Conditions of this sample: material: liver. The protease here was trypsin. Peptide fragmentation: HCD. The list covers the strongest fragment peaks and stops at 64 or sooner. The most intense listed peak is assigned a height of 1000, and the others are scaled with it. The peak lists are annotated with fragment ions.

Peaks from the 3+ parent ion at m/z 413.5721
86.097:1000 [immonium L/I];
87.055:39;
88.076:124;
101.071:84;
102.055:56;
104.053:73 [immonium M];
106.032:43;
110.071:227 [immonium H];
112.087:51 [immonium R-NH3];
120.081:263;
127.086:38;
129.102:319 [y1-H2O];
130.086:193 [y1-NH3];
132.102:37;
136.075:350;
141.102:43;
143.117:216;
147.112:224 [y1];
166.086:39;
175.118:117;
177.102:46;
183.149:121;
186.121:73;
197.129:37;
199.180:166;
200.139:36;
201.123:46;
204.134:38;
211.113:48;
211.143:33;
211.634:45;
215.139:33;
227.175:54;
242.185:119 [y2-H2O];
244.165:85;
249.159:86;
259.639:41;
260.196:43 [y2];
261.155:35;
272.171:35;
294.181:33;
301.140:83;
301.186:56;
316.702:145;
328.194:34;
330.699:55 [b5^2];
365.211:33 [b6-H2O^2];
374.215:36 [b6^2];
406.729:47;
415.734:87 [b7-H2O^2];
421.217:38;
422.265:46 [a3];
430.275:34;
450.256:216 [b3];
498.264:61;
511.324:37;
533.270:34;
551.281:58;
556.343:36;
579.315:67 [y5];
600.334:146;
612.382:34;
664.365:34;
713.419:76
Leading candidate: [Carbamidomethyl]-RVHPISTMIK (40%) / RVH[Carbamidomethyl]PISTMIK (25%) / none of these (35%)